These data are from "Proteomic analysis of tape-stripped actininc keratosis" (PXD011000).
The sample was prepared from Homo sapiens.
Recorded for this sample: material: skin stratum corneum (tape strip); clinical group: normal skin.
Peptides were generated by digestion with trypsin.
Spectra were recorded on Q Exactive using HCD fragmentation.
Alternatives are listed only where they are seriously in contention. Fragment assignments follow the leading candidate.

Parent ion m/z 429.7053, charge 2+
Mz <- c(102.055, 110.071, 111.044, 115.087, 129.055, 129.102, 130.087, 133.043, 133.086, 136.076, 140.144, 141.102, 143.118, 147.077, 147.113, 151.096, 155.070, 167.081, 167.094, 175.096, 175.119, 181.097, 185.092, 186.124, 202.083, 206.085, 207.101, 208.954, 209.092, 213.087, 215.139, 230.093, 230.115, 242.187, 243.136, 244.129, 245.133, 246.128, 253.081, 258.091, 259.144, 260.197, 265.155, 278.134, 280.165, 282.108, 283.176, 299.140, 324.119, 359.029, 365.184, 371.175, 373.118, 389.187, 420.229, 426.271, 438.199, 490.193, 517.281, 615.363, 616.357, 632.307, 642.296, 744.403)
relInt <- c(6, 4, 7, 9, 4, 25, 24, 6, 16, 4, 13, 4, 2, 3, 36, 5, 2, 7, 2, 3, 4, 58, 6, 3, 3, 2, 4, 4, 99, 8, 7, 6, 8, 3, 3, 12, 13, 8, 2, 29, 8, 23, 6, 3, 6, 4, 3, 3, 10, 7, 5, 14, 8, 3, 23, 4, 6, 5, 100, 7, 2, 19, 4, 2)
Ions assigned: 517.28 (y4), 209.09 (b2-H2O), 147.11 (y1), 258.09 (PC[Carbamidomethyl] internal), 129.10 (y1-H2O), 130.09 (y1-NH3), 260.20 (y2), 420.23 (y3), 632.31 (y5), 371.18 (PC[Carbamidomethyl]L internal), 324.12 (b3-H2O), 259.14 (y4^2+), 373.12 (DPC[Carbamidomethyl] internal), 213.09 (PD internal), 133.04 (Imm-C(cam)), 185.09 (PD-CO internal), 102.06 (a1), 365.18 (y6^2+), 242.19 (y2-H2O)
Likeliest peptide: EPDPC[Carbamidomethyl]LK - confident, 99%
Modifications: carbamidomethylation on C5
Monoisotopic mass: 857.3953 Da
Precursor error: +0.9 ppm
Matched intensity: 61%
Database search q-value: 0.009
Source protein: Serpin B12 (SERPINB12, Q96P63)
Residues: 70-76
Measured neutral mass: 857.396 Da
Order not shown by the fragments: none